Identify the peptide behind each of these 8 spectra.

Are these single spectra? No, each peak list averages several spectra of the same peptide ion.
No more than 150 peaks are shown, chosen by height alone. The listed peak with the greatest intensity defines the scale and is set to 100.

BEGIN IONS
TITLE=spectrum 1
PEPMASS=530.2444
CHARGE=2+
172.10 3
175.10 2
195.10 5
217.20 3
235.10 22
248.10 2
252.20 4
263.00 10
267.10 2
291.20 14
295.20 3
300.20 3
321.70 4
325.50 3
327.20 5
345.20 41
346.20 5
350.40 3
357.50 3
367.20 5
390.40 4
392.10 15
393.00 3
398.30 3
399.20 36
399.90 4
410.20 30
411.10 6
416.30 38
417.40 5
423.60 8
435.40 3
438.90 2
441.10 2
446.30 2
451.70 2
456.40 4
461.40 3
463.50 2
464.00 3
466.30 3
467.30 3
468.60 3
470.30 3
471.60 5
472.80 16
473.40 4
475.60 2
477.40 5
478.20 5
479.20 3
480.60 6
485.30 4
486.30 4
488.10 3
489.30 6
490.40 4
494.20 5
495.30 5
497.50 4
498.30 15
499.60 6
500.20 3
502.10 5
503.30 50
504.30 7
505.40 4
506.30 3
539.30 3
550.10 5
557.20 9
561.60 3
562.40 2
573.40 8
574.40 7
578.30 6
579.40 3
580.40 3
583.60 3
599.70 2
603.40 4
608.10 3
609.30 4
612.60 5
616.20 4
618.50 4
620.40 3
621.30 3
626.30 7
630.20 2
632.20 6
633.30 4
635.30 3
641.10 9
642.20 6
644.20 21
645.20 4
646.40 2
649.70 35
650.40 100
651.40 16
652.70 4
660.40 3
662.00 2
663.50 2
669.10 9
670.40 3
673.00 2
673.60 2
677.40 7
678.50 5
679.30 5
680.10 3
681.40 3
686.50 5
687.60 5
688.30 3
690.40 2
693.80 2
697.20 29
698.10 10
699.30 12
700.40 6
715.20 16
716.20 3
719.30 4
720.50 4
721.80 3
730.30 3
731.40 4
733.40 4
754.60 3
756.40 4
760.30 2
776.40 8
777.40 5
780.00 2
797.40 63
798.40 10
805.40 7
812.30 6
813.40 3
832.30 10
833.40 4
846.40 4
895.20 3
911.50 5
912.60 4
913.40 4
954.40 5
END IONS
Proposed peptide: DFM(+15.99)FSAPTK 0.99
Modified residues: oxidation on M3
Theoretical neutral mass: 1058.4743 Da
Explained intensity: 52%
Source protein: Dihydrofolate reductase (dfr1, P36591)
Protein's organism: Schizosaccharomyces pombe
Assigned peaks:
  235.10 a2
  248.10 y2
  263.00 b2
  345.20 y3
  392.10 b3-H2O
  393.00 b3-H2O 13C
  399.20 y7++
  410.20 b3
  411.10 b3 13C
  416.30 y4
  417.40 y4 13C
  472.80 y8++
  485.30 y5-H2O
  503.30 y5
  504.30 y5 13C
  557.20 b4
  644.20 b5
  645.20 b5 13C
  650.40 y6
  651.40 y6 13C
  697.20 b6-H2O
  698.10 b6-H2O 13C
  715.20 b6
  716.20 b6 13C
  797.40 y7
  798.40 y7 13C
  812.30 b7
  813.40 b7 13C
  913.40 b8

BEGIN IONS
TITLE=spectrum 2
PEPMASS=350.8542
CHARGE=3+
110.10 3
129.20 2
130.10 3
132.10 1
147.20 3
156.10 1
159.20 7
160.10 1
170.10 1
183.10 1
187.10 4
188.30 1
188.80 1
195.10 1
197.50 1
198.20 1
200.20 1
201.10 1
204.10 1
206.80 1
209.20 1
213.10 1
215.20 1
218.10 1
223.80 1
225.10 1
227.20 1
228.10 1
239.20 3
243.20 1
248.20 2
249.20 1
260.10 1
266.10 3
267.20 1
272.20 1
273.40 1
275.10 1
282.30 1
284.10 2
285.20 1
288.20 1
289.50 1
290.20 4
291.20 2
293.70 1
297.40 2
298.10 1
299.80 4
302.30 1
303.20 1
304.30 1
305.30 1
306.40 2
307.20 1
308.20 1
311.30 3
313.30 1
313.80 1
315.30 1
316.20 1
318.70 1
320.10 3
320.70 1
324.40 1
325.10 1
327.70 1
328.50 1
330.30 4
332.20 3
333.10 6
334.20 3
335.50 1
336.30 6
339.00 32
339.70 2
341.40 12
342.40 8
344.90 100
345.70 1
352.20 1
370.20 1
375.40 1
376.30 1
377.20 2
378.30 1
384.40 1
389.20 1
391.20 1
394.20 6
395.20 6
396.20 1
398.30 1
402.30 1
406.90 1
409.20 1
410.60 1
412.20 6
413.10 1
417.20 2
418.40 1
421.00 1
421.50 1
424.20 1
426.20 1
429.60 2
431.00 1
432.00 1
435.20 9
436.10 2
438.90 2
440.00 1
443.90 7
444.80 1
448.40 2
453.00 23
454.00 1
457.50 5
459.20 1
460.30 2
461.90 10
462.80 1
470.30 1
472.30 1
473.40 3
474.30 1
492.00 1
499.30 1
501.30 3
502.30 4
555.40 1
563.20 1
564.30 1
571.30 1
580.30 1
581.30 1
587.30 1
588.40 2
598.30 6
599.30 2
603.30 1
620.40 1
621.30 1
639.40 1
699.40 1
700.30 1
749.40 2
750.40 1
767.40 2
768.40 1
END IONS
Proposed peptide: HTLTWQHK 0.99
Modified residues: none
Theoretical neutral mass: 1049.5407 Da
Explained intensity: 50%
Source protein: Probable succinate dehydrogenase [ubiquinone] flavoprotein subunit, mitochondrial (sdh1, Q9UTJ7)
Protein's organism: Schizosaccharomyces pombe
Assigned peaks:
  130.10 y1-NH3
  147.20 y1
  159.20 immonium W
  239.20 b2
  284.10 y2
  341.40 y5-H2O++
  344.90 precursor-H2O+++
  394.20 y3-H2O
  395.20 y3-NH3
  396.20 y3-NH3 13C
  412.20 y3
  413.10 y3 13C
  435.20 b4-H2O
  436.10 b4-H2O 13C
  453.00 b7++
  457.50 y7++
  598.30 y4
  599.30 y4 13C
  767.40 b6
  768.40 b6 13C

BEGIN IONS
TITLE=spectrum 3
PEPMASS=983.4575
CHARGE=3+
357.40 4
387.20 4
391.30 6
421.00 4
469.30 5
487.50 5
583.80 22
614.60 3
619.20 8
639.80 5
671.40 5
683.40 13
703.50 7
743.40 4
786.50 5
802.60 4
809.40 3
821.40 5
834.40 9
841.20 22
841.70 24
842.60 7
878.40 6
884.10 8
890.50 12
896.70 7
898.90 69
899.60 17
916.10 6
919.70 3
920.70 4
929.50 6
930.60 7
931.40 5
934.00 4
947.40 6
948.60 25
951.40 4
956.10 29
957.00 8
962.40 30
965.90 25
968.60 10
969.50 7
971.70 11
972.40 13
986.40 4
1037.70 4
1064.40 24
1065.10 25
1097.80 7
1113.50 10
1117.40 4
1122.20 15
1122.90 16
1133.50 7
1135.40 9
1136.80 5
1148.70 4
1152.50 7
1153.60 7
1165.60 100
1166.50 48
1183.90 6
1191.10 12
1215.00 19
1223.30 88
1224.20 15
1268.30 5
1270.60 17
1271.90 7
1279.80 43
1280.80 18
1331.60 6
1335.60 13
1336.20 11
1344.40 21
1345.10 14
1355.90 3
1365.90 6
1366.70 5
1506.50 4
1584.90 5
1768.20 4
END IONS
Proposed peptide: FNELDSDM(+15.99)ALDSNDSLPLDHSSIIQR 0.99
Modified residues: oxidation on M8
Theoretical neutral mass: 2947.3505 Da
Explained intensity: 52%
Source protein: Uncharacterized AAA domain-containing protein C16E9.10c (SPBC16E9.10c, O14325)
Protein's organism: Schizosaccharomyces pombe
Assigned peaks:
  391.30 b3
  583.80 y10++
  619.20 b5
  683.40 y12++
  703.50 y6
  821.40 b7
  841.70 y15++
  898.90 y16++
  951.40 b8-NH3
  968.60 b8
  969.50 b8 13C
  1064.40 y19++
  1113.50 y20-NH3++ or y20-H2O++
  1122.20 y20++
  1135.40 b10-NH3
  1148.70 y10-NH3
  1152.50 b10
  1165.60 y10
  1166.50 y10 13C
  1223.30 y22++
  1270.60 y23-H2O++
  1279.80 y23++
  1335.60 y24-NH3++ or y24-H2O++
  1344.40 y24++
  1365.90 y12

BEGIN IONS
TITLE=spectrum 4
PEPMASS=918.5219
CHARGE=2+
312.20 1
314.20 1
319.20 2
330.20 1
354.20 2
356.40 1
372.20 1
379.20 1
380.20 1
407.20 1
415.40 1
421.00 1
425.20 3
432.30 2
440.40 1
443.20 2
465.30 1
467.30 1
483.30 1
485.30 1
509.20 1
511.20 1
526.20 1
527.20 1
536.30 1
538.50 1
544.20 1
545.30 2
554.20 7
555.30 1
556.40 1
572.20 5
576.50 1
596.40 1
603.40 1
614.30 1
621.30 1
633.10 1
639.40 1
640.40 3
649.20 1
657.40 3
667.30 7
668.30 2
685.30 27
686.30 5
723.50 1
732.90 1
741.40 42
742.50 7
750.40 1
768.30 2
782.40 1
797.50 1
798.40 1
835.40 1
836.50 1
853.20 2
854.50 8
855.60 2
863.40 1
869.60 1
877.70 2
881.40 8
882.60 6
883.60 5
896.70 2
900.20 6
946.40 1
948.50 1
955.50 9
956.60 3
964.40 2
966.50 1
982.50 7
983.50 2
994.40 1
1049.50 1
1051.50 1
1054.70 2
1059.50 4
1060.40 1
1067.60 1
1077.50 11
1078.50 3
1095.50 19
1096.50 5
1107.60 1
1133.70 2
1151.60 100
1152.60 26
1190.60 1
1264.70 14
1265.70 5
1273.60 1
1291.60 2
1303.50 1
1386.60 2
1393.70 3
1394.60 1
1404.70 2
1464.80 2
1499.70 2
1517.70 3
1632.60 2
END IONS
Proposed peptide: ELEAELPVTIPVIIDGK 0.99
Modified residues: none
Theoretical neutral mass: 1835.0292 Da
Explained intensity: 79%
Source protein: Probable delta-1-pyrroline-5-carboxylate dehydrogenase (SPBC24C6.04, O74766)
Protein's organism: Schizosaccharomyces pombe
Assigned peaks:
  425.20 b4-H2O
  545.30 y5
  554.20 b5-H2O
  555.30 b5-H2O 13C
  572.20 b5
  657.40 a6
  667.30 b6-H2O
  668.30 b6-H2O 13C
  685.30 b6
  686.30 b6 13C
  741.40 y7
  742.50 y7 13C
  854.50 y8
  855.60 y8 13C
  881.40 b8
  882.60 b8 13C
  955.50 y9
  956.60 y9 13C
  964.40 b9-H2O
  982.50 b9
  983.50 b9 13C
  1077.50 b10-H2O
  1078.50 b10-H2O 13C
  1095.50 b10
  1096.50 b10 13C
  1133.70 y11-H2O
  1151.60 y11
  1152.60 y11 13C
  1264.70 y12
  1265.70 y12 13C
  1393.70 y13
  1394.60 y13 13C
  1464.80 y14
  1517.70 b14

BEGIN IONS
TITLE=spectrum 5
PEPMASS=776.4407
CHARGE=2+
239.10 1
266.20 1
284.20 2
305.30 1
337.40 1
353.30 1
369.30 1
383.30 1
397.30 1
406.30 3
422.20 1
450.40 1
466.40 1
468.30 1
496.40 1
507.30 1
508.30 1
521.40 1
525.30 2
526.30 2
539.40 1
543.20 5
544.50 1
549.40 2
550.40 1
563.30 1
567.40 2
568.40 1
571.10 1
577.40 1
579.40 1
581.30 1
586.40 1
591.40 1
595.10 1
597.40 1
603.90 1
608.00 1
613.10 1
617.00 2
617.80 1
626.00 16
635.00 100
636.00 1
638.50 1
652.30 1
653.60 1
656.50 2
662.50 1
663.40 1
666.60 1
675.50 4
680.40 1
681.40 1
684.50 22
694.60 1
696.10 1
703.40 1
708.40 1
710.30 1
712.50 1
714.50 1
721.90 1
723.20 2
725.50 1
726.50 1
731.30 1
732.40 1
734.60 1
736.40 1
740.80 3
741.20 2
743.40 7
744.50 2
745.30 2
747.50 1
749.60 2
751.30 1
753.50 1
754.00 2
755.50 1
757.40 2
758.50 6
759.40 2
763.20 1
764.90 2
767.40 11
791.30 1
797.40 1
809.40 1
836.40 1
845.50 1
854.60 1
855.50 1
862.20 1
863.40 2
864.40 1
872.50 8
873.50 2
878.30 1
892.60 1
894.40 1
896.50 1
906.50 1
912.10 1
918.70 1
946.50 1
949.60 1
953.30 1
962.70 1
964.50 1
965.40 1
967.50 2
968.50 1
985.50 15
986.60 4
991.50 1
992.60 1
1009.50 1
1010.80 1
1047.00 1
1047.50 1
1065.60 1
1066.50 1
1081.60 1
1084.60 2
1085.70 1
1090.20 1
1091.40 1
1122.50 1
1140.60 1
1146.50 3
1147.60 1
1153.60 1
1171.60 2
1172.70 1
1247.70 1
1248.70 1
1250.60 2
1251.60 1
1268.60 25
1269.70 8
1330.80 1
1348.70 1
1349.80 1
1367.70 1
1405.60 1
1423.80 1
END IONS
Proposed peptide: AIVPSVLESIHTTGK 0.99
Modified residues: none
Theoretical neutral mass: 1550.8668 Da
Explained intensity: 68%
Source protein: Elongation factor 3 (tef3, O94489)
Protein's organism: Schizosaccharomyces pombe
Assigned peaks:
  406.30 y4
  543.20 y5
  549.40 b6-H2O
  550.40 b6-H2O 13C
  626.00 y12-H2O++
  635.00 y12++
  684.50 y13++
  740.80 y14++
  743.40 y7
  744.50 y7 13C
  767.40 precursor-H2O++
  872.50 y8
  873.50 y8 13C
  985.50 y9
  986.60 y9 13C
  1084.60 y10
  1085.70 y10 13C
  1146.50 b11
  1147.60 b11 13C
  1250.60 y12-H2O
  1251.60 y12-H2O 13C
  1268.60 y12
  1269.70 y12 13C

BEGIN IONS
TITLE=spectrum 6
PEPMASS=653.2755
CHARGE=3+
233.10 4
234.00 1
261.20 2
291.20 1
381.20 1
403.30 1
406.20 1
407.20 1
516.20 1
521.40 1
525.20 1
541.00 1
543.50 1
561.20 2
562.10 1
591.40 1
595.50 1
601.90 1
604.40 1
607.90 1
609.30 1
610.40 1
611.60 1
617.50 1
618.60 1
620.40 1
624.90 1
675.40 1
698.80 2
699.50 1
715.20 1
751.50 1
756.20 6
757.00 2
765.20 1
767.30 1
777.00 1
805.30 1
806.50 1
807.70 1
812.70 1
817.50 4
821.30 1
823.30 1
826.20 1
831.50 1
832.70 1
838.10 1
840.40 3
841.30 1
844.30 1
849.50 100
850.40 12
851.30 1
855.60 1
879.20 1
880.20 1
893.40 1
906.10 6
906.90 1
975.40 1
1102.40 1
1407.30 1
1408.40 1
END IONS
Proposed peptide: FLGEDLYAEDHM(+15.99)DDGSK 0.90
Modified residues: oxidation on M12
Theoretical neutral mass: 1956.8047 Da
Explained intensity: 70%
Source protein: Uncharacterized protein C11D3.15 (SPAC11D3.15, Q10094)
Protein's organism: Schizosaccharomyces pombe
Assigned peaks:
  233.10 a2
  261.20 b2
  756.20 y13++
  840.40 y15-H2O++
  849.50 y15++
  906.10 y16++

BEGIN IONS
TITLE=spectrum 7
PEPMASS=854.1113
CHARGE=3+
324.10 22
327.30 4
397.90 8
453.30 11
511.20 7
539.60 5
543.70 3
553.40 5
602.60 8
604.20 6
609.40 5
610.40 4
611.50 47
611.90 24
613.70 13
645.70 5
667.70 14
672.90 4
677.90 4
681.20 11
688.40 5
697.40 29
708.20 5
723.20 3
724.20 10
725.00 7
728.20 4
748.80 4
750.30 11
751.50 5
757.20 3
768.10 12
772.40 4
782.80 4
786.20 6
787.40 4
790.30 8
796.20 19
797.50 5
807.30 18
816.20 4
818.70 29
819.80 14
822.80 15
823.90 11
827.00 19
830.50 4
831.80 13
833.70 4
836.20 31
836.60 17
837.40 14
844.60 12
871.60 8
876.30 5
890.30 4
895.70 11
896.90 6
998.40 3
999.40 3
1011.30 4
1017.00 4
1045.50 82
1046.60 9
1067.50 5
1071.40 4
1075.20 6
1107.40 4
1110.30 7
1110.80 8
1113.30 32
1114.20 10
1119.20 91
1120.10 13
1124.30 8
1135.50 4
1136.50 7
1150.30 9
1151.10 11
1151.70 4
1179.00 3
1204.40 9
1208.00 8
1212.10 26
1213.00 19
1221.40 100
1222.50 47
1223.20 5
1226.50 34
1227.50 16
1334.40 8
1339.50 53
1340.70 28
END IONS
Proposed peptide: HWFPISTEDLLPNDVVSVLHNK 0.99
Modified residues: none
Theoretical neutral mass: 2559.3122 Da
Explained intensity: 58%
Source protein: Endoplasmic reticulum transmembrane helix translocase (cta4, O14072)
Protein's organism: Schizosaccharomyces pombe
Assigned peaks:
  324.10 b2
  511.20 y4
  611.50 y11++
  613.70 b10++
  667.70 y12++
  681.20 b5
  697.40 y6 or y19+++
  724.20 y13++
  750.30 b6-H2O
  768.10 b6
  796.20 y7
  998.40 b8
  1045.50 y19++
  1107.40 y10-NH3
  1113.30 b9
  1114.20 b9 13C
  1119.20 y20++
  1124.30 y10
  1150.30 b20++
  1208.00 b21++
  1212.10 y21++
  1221.40 y11
  1222.50 y11 13C
  1226.50 b10
  1227.50 b10 13C
  1339.50 b11
  1340.70 b11 13C

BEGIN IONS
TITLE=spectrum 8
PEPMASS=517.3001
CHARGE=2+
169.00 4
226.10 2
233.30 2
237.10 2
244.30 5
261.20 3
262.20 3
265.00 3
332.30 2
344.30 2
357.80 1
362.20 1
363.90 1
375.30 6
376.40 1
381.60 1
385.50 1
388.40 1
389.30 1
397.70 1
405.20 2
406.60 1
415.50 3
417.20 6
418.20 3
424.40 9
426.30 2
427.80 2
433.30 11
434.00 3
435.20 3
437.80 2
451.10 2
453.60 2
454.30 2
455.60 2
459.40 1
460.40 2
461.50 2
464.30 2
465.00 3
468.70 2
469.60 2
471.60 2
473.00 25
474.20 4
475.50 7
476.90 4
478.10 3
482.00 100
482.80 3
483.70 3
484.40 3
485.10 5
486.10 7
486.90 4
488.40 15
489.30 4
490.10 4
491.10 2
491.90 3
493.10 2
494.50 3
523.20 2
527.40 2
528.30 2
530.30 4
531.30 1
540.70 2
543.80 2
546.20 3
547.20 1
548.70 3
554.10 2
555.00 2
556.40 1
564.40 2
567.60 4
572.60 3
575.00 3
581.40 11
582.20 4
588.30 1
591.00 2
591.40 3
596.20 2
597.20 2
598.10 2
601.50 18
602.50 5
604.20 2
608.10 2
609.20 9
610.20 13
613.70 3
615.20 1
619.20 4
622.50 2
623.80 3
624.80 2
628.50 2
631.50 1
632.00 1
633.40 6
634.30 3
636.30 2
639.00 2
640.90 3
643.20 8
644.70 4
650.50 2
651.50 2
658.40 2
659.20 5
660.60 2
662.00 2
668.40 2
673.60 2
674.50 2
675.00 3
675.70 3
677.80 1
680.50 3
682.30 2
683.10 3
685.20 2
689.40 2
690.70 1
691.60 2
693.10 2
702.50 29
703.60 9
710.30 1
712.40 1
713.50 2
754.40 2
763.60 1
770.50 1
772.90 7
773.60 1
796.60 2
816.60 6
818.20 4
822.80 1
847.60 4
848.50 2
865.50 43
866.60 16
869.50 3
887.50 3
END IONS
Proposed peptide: APYTLILDK 0.99
Modified residues: none
Theoretical neutral mass: 1032.5855 Da
Explained intensity: 45%
Source protein: Putative aminodeoxychorismate lyase (SPBC19G7.02, O42951)
Protein's organism: Schizosaccharomyces pombe
Assigned peaks:
  332.30 b3
  375.30 y3
  376.40 y3 13C
  424.40 y7-H2O++
  433.30 b4
  473.00 y8-H2O++
  482.00 y8++
  488.40 y4
  489.30 y4 13C
  601.50 y5
  602.50 y5 13C
  702.50 y6
  703.60 y6 13C
  847.60 y7-H2O
  848.50 y7-H2O 13C
  865.50 y7
  866.60 y7 13C
  887.50 b8

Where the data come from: Organism: Schizosaccharomyces pombe. Method used for fragmentation: CID. Expect fragment mass errors of up to 0.5 m/z.